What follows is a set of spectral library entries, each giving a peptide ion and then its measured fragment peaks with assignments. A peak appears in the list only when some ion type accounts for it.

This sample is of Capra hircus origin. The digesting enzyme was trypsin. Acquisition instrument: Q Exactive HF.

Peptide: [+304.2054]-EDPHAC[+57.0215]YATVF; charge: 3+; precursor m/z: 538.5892
110.071 42 imm(H)
133.043 3 imm(C(cam))
136.076 16 imm(Y)
166.087 54 y1
207.125 5 internal PH-CO
232.076 5 internal AC[+57.0215]
235.119 32 internal PH
265.156 4 y2
305.210 7 cleaved tag
306.157 10 internal PHA
383.197 2 b4-H2O(2+)
392.198 28 b4(2+)
395.139 3 internal AC[+57.0215]Y
427.717 17 b5(2+)
434.253 19 b1
466.187 9 internal PHAC[+57.0215]
507.732 14 b6(2+)
531.265 2 b2-H2O
549.279 100 b2
629.248 3 internal PHAC[+57.0215]Y
646.334 15 b3
700.281 3 internal PHAC[+57.0215]YA
783.382 8 b4
854.436 3 b5
Confidence: 99%

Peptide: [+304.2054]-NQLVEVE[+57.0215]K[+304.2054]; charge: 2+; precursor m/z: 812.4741
305.208 31 cleaved tag
391.257 9 a1
419.248 83 b1
451.314 34 y1
519.314 26 a2
547.308 76 b2
632.399 25 a3
637.378 55 y2
660.390 55 b3
736.444 71 y3
759.457 23 b4
803.475 10 p-H2O(2+)
803.968 38 p-NH3(2+)
847.480 19 y4-H2O
865.485 97 y4
888.520 20 b5
964.556 100 y5
1077.639 70 y6
1145.641 42 a7
1173.639 52 b7
1188.665 12 y7-NH3
1205.708 46 y7
Confidence: 90%

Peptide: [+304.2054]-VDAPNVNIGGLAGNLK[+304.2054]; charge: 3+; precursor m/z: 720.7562
228.135 23 internal IGG
243.109 6 internal AGN
305.209 16 cleaved tag
376.286 5 a1
404.279 35 b1
425.213 14 internal PNVN
451.319 43 y1
519.305 72 b2
562.348 9 a3
590.342 100 b3
678.445 5 y3
735.464 29 y4
789.469 6 y5-NH3
801.438 82 b5
806.496 14 y5
872.512 8 a6
900.509 24 b6
1014.549 46 b7
1033.624 11 y8
1241.688 9 b10
Confidence: 99%

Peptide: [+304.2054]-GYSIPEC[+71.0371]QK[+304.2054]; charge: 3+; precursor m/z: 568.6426
101.071 6 imm(Q)
102.055 3 imm(E)
136.076 17 imm(Y)
199.108 51 internal PE-CO
227.103 39 internal PE
303.112 5 internal C[+71.0371]Q
305.208 17 cleaved tag
362.229 48 b1
377.215 4 y3(2+)
401.149 11 internal PEC[+71.0371]
451.314 57 y1
481.255 2 y5-H2O(2+)
481.757 2 y5-H2O(2+) isotope
490.262 7 y5(2+)
497.298 31 a2
525.293 49 b2
561.364 8 y2-H2O
562.345 22 y2-NH3
579.372 14 y2
584.330 28 a3
594.314 77 b3-H2O
612.325 100 b3
697.413 20 a4
707.398 18 b4-H2O
725.408 20 b4
753.417 25 y3
864.449 5 y4-H2O
882.467 10 y4
951.501 3 b6
979.517 11 y5
Confidence: 90%